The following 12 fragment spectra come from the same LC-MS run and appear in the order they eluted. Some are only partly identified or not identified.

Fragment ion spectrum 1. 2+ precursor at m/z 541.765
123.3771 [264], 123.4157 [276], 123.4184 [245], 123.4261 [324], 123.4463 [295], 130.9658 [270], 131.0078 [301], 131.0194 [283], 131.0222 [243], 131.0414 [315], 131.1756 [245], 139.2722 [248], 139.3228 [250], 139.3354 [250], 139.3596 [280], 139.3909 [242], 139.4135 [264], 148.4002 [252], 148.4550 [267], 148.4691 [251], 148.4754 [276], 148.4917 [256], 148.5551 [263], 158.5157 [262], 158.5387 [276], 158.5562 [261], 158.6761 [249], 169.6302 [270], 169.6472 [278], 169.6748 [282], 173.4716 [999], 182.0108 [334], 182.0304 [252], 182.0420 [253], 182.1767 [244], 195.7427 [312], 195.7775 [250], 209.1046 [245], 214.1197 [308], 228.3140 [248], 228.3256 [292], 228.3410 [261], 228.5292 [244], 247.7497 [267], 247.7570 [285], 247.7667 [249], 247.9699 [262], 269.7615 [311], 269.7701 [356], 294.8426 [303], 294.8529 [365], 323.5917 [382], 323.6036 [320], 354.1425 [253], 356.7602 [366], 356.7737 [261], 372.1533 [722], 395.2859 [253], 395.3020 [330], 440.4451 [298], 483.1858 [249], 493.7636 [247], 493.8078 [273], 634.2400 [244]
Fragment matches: no assignments
Leading candidate: unidentified

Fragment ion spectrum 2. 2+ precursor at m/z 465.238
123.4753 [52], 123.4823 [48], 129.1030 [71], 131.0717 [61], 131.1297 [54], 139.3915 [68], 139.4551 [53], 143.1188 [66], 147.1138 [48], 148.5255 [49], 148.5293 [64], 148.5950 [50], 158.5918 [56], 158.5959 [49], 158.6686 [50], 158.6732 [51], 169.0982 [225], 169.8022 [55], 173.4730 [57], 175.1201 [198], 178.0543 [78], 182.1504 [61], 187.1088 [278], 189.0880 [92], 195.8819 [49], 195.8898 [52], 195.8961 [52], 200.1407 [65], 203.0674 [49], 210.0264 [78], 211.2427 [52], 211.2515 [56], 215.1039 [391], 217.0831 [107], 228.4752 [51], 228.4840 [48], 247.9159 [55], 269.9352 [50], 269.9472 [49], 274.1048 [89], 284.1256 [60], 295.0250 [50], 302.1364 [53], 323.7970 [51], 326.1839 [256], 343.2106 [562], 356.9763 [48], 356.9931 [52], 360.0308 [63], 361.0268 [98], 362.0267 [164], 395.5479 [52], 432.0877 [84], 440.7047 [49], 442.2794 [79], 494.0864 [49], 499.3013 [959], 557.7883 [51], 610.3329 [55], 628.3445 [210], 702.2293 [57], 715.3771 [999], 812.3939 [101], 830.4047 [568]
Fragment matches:
- y1+ +R, 175.1201
- y3+ +PA, 343.2106
- y4+ +V, 442.2794
- y5+ +G, 499.3013
- y6+ +E, 628.3445
- y7+ +S, 715.3771
- y8+ +D, 830.4047
- b2+ +VD, 215.1039
- b3+ +S, 302.1364
- y3-NH3+, 326.1839
- y6-H2O+, 610.3329
- y8-H2O+, 812.3939
- b3-H2O+, 284.1256
- a2+, 187.1088
- internal PA, 169.0982
- internal SE-CO, 189.0880
- internal DS, 203.0674
- internal SE, 217.0831
- internal SEG, 274.1048
Leading candidate: VDSEGVPAR (almost certain)

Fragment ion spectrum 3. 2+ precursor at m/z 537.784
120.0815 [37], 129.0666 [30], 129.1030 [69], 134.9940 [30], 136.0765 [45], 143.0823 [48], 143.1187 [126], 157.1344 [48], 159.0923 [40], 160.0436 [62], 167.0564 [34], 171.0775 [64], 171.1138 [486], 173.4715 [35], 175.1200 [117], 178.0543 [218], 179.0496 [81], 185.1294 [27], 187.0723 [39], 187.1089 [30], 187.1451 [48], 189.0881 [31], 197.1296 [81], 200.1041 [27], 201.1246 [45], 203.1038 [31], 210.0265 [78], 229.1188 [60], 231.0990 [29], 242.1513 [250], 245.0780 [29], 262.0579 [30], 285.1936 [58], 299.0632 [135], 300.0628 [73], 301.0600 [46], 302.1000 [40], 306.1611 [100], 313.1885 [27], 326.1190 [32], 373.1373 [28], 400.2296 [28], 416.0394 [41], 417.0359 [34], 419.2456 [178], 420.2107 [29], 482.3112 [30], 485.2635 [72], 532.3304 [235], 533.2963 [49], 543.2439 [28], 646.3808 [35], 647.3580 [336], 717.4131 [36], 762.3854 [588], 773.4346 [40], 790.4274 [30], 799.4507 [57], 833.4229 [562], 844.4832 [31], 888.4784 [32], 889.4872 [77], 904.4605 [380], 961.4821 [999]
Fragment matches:
- y1+ +R, 175.1200
- y2+ +M, 306.1611
- y3+ +I, 419.2456
- y4+ +I, 532.3304
- y5+ +D, 647.3580
- y6+ +D, 762.3854
- y7+ +A, 833.4229
- y8+ +A, 904.4605
- y9+ +G, 961.4821
- b2+ +LG, 171.1138
- b3+ +A, 242.1513
- b4+ +A, 313.1885
- b6+ +DD, 543.2439
- a2+, 143.1187
- a4+, 285.1936
- internal GA, 129.0666
- internal AA, 143.0823
- internal AD, 187.0723
- internal GAA, 200.1041
- internal DI-CO, 201.1246
- internal DI, 229.1188
- internal ADD, 302.1000
- internal AADD, 373.1373
Leading candidate: LGAADDIIMR (almost certain)

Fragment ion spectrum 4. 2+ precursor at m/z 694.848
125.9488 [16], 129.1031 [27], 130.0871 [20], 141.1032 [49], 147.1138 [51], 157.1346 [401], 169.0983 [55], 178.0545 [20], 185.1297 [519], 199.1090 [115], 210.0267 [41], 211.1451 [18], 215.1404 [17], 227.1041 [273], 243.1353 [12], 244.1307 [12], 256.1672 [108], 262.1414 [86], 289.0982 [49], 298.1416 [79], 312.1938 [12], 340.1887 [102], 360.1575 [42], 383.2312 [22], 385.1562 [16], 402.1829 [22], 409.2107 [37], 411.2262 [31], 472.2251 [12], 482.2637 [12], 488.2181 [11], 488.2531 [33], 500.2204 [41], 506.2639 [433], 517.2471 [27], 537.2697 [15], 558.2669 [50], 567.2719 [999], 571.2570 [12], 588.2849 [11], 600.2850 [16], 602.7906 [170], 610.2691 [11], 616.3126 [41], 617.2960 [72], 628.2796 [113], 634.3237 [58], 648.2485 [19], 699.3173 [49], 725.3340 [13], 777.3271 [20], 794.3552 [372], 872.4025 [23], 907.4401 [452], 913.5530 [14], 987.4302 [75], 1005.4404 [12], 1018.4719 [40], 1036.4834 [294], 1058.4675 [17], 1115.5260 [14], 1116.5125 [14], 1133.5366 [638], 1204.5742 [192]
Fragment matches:
- y1+ +K, 147.1138
- y2+ +D, 262.1414
- y3+ +F, 409.2107
- y4+ +P, 506.2639
- y5+ +Q, 634.3237
- y6+ +C[Carbamidomethyl], 794.3552
- y7+ +I, 907.4401
- y8+ +E, 1036.4834
- y9+ +P, 1133.5366
- y9++, 567.2719
- y10+ +A, 1204.5742
- y10++, 602.7906
- b2+ +AI, 185.1297
- b3+ +A, 256.1672
- b5+ +PE, 482.2637
- y1-H2O+, 129.1031
- y1-NH3+, 130.0871
- y2-H2O+, 244.1307
- y4-H2O+, 488.2531
- y5-H2O+, 616.3126
- y5-NH3+, 617.2960
- y6-NH3+, 777.3271
- y8-H2O+, 1018.4719
- y9-H2O+, 1115.5260
- y9-NH3+, 1116.5125
- y9-H2O++, 558.2669
- a2+, 157.1346
- internal AP-CO, 141.1032
- internal AP, 169.0983
- internal PE-CO, 199.1090
- internal EI-CO, 215.1404
- internal PE, 227.1041
- internal EI, 243.1353
- internal C[Carbamidomethyl]Q, 289.0982
- internal APE, 298.1416
- internal PEI, 340.1887
- internal PFD, 360.1575
- internal IC[Carbamidomethyl]Q, 402.1829
- internal IAPE, 411.2262
- internal QPFD, 488.2181
- internal PEIC[Carbamidomethyl], 500.2204
- internal PEIC[Carbamidomethyl]Q, 628.2796
- internal PEIC[Carbamidomethyl]QP, 725.3340
Leading candidate: AIAPEIC[Carbamidomethyl]QPFDK (almost certain)

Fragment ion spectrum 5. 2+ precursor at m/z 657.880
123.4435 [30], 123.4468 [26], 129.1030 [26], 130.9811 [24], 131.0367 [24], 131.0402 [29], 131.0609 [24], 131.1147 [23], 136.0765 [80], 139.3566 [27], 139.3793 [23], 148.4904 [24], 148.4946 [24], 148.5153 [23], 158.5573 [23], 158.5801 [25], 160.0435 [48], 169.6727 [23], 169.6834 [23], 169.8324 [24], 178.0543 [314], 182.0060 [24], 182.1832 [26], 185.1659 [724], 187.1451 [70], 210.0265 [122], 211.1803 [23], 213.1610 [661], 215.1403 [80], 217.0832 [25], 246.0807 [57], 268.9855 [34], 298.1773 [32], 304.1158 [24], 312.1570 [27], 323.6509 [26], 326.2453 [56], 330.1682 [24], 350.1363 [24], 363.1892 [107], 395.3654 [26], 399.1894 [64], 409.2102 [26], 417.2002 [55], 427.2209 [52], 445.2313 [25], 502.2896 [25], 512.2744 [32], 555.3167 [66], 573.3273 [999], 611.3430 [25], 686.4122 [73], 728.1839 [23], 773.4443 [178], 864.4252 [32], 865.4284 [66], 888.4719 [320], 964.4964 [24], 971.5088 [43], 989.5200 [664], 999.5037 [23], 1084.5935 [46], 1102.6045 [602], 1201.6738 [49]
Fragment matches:
- y3+ +SEK, 363.1892
- y5+ +PL, 573.3273
- y6+ +I, 686.4122
- y7+ +S, 773.4443
- y8+ +D, 888.4719
- y9+ +T, 989.5200
- y10+ +I, 1102.6045
- y11+ +V, 1201.6738
- b2+ +IV, 213.1610
- b3+ +I, 326.2453
- y1-H2O+, 129.1030
- y5-H2O+, 555.3167
- y9-H2O+, 971.5088
- y10-H2O+, 1084.5935
- b6-H2O+, 611.3430
- a2+, 185.1659
- internal IT-CO, 187.1451
- internal IT, 215.1403
- internal TD, 217.0832
- internal SIP, 298.1773
- internal TDS, 304.1158
- internal ITD-H2O, 312.1570
- internal ITD, 330.1682
- internal ITDS, 417.2002
- internal PLSE, 427.2209
Leading candidate: IVITDSIPLSEK (almost certain)

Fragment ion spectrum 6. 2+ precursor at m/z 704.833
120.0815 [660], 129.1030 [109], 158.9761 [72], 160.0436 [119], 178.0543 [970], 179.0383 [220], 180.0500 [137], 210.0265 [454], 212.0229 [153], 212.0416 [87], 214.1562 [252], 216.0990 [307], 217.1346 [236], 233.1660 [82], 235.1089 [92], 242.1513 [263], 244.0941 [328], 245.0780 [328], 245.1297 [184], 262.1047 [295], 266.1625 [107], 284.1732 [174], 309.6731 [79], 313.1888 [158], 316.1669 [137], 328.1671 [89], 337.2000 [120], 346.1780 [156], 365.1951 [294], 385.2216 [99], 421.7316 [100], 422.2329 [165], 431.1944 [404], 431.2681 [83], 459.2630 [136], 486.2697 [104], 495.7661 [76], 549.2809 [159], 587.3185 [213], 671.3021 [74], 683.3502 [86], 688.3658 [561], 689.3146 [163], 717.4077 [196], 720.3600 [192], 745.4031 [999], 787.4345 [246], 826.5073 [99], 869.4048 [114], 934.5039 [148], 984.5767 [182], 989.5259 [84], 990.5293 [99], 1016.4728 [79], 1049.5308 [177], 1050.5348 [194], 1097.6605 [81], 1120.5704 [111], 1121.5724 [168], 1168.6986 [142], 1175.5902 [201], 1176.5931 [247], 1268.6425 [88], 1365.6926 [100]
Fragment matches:
- y2+ +QD, 262.1047
- y6+, 720.3600
- b2+ +TN, 216.0990
- b7+, 689.3146
- y2-H2O+, 244.0941
- y2-NH3+, 245.0780
- b7-H2O+, 671.3021
- b9-H2O+, 869.4048
- b10-H2O+, 1016.4728
- F immonium, 120.0815
Leading candidate: TNIDSGTPTFIQD (more likely than not)

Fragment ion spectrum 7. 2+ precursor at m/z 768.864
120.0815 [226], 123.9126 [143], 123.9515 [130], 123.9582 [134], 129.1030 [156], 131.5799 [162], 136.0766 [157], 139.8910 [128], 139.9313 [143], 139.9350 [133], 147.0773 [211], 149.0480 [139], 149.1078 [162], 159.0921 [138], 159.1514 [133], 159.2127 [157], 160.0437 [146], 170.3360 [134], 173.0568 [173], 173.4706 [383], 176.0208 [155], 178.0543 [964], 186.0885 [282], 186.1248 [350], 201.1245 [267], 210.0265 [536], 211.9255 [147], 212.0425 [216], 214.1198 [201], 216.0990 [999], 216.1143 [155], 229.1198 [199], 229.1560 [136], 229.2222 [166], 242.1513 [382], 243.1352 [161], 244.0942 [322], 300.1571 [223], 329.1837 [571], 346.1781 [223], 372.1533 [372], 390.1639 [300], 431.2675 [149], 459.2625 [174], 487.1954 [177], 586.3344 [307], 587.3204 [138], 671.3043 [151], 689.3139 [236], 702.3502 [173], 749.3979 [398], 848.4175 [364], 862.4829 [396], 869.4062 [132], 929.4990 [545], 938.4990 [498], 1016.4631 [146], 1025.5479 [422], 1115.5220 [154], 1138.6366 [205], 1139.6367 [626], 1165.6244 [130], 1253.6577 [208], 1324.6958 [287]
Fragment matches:
- y2+ +GA, 147.0773
- y4+ +QD, 390.1639
- y8+, 848.4175
- b2+ +TN, 216.0990
- b3+ +I, 329.1837
- b7+, 689.3139
- y3-H2O+, 244.0942
- y4-H2O+, 372.1533
- b7-H2O+, 671.3043
- b9-H2O+, 869.4062
- internal TPT, 300.1571
- internal PTF, 346.1781
- internal PTFI, 459.2625
- internal PTFIQ, 587.3204
- internal PTFIQD, 702.3502
- F immonium, 120.0815
Leading candidate: TNIDSGTPTFIQDGA (highly likely)

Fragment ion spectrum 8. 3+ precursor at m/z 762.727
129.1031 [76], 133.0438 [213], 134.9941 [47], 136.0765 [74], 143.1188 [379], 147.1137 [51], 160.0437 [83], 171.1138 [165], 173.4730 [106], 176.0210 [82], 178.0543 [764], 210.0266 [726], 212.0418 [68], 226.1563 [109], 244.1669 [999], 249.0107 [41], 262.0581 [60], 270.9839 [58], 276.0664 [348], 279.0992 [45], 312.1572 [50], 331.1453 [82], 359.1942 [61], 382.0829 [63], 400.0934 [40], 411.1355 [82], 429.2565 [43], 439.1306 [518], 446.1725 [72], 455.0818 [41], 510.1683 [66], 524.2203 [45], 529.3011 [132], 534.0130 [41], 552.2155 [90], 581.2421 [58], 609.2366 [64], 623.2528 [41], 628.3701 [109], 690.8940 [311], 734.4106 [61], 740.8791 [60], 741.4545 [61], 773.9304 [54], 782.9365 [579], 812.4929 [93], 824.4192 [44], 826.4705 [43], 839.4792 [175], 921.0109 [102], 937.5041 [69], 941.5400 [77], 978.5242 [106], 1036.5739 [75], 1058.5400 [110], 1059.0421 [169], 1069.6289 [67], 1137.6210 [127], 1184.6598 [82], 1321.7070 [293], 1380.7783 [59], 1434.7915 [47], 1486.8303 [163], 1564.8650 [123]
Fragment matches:
- y1+ +K, 147.1137
- y2+ +P, 244.1669
- y3+ +D, 359.1942
- y5+ +GI, 529.3011
- y6+ +V, 628.3701
- y7+ +I, 741.4545
- y8+ +A, 812.4929
- y9+ +E, 941.5400
- y10+ +K, 1069.6289
- y11+ +D, 1184.6598
- y13+ +PV, 1380.7783
- y13++, 690.8940
- y14++ +S, 734.4106
- y15+ +P, 1564.8650
- y15++, 782.9365
- y16++ +L, 839.4792
- y17++ +Y, 921.0109
- y18++ +D, 978.5242
- y19++ +C[Carbamidomethyl], 1058.5400
- b2+ +AV, 171.1138
- b3+ +C[Carbamidomethyl], 331.1453
- b4+ +D, 446.1725
- b5+ +Y, 609.2366
- y1-H2O+, 129.1031
- y2-H2O+, 226.1563
- y15-H2O++, 773.9304
- a2+, 143.1188
- a5+, 581.2421
- internal C[Carbamidomethyl]D, 276.0664
- internal DY, 279.0992
- internal PVD, 312.1572
- internal C[Carbamidomethyl]DY, 439.1306
- internal C[Carbamidomethyl]DYL, 552.2155
- C(cam) immonium, 133.0438
- Y immonium, 136.0765
- y19++ isotope, 1059.0421
Leading candidate: AVC[Carbamidomethyl]DYLPSPVDKEAIVGIDPK (almost certain)

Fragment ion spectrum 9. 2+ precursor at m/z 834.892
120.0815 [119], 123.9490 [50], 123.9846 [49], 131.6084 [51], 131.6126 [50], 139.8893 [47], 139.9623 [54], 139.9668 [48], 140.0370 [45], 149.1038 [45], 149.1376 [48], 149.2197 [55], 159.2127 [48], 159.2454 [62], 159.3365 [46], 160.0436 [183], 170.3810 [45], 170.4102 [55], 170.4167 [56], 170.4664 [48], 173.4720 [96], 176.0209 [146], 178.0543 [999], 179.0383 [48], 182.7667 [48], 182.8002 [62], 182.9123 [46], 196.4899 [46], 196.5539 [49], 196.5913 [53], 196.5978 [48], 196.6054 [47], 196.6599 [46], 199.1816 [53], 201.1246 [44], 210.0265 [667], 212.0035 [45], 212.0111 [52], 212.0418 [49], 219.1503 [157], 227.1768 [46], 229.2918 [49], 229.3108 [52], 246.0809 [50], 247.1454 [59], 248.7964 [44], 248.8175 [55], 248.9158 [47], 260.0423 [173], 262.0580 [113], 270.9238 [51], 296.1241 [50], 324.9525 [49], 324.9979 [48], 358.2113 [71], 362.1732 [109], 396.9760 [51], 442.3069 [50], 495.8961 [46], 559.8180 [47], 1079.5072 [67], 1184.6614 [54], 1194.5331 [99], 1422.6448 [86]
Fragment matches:
- y9+, 1079.5072
- y10+ +D, 1194.5331
- y12+ +DL, 1422.6448
- b2+ +FV, 247.1454
- b3+ +D, 362.1732
- a2+, 219.1503
- F immonium, 120.0815
Leading candidate: FVDLDANDEQLDFK (about even)

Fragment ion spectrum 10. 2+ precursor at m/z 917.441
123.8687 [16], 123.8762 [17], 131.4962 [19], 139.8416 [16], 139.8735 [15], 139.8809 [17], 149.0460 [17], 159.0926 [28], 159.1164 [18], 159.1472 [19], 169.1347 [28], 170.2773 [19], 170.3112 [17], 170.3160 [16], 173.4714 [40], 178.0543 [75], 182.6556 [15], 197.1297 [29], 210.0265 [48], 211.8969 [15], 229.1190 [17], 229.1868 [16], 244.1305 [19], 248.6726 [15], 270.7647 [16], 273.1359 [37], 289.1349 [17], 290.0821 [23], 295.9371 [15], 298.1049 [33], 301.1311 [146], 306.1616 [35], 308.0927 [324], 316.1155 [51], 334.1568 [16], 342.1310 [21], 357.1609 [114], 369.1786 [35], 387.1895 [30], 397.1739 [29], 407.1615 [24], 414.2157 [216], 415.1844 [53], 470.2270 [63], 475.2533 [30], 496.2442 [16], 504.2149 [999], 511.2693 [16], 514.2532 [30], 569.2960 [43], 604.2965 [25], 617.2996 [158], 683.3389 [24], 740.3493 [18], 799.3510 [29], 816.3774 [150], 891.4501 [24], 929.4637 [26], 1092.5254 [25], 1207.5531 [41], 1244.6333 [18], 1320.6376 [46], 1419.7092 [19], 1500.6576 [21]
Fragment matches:
- y4+, 475.2533
- y5+ +E, 604.2965
- y7+ +PD, 816.3774
- y8+ +L, 929.4637
- y9+ +Y, 1092.5254
- y10+ +D, 1207.5531
- y11+ +L, 1320.6376
- y12+ +V, 1419.7092
- b3+ +EAD, 316.1155
- b4+ +V, 415.1844
- b5+ +V, 514.2532
- y7-NH3+, 799.3510
- b3-H2O+, 298.1049
- b4-H2O+, 397.1739
- b5-H2O+, 496.2442
- a4+, 387.1895
Leading candidate: EADVVLDYLPDEKVND (almost certain)

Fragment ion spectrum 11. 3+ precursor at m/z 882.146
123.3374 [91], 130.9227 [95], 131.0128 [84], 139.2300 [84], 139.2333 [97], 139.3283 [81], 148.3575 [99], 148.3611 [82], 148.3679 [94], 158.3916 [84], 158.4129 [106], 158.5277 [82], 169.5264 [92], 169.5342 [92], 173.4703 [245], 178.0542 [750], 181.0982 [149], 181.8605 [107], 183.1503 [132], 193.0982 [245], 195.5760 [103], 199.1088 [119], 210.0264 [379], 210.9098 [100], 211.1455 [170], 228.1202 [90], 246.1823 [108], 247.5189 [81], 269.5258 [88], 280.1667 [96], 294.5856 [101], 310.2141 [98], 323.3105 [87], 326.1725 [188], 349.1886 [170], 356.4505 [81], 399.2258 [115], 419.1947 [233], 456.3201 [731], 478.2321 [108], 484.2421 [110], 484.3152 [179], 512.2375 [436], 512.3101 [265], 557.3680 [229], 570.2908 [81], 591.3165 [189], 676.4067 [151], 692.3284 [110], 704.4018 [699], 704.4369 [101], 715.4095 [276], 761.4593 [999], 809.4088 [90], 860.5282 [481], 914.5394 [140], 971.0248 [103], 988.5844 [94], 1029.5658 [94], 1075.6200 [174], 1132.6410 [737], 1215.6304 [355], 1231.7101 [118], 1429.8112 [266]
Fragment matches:
- y2+ +VK, 246.1823
- y4+ +PL, 456.3201
- y5+ +T, 557.3680
- y6+ +F, 704.4369
- y7+ +G, 761.4593
- y8+ +V, 860.5282
- y9+ +Q, 988.5844
- y10+ +S, 1075.6200
- y11+ +G, 1132.6410
- y12+ +V, 1231.7101
- y14+ +PT, 1429.8112
- y14++, 715.4095
- y19++, 971.0248
- b2+ +[Carbamidomethyl]-YK, 349.1886
- b3+ +E, 478.2321
- b4+ +L, 591.3165
- b5+ +L, 704.4018
- b7+ +PI, 914.5394
- b8+ +D, 1029.5658
- b10+ +GE, 1215.6304
- a1+, 193.0982
- a5+, 676.4067
- internal PT-H2O, 181.0982
- internal LP-CO, 183.1503
- internal PT, 199.1088
- internal LP, 211.1455
- internal PLV, 310.2141
- internal PID, 326.1725
- internal KELL, 484.3152
- internal PIDGE, 512.2375
- internal PTVGSQ, 570.2908
Leading candidate: [Carbamidomethyl]-YKELLPIDGEPTVGSQVGFTPLVK (more likely than not); else YK[Carbamidomethyl]ELLPIDGEPTVGSQVGFTPLVK (less likely)
These differ only in where the modification sits.

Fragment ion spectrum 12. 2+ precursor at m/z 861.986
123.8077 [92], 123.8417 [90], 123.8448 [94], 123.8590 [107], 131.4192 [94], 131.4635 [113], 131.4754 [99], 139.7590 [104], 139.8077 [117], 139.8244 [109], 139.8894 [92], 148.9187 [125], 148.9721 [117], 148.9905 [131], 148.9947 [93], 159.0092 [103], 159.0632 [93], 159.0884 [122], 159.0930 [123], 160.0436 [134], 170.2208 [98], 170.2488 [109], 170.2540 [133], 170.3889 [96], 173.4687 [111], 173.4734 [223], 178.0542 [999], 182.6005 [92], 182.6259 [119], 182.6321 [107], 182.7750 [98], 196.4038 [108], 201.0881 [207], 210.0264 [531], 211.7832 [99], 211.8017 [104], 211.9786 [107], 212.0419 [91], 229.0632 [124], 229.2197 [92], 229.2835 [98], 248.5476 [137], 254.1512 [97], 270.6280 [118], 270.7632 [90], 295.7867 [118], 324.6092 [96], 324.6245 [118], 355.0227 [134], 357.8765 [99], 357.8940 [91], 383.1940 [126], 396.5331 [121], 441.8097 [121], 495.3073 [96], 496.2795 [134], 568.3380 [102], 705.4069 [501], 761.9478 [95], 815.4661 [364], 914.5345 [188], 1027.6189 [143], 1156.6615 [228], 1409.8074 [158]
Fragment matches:
- y8+, 815.4661
- y9+ +V, 914.5345
- y10+ +L, 1027.6189
- y11+ +E, 1156.6615
- y14+ +PGV, 1409.8074
- y14++, 705.4069
- y15++ +L, 761.9478
- b2+ +AE, 201.0881
- internal PGV, 254.1512
- internal PGVE, 383.1940
- internal PGVEL, 496.2795
Leading candidate: AELPGVELVGVVDALNK (highly likely)

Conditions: Origin (species): Candidatus Kuenenia stuttgartensis. Digestion enzyme: trypsin. Fragment spectra were generated by HCD and measured on Orbitrap Fusion.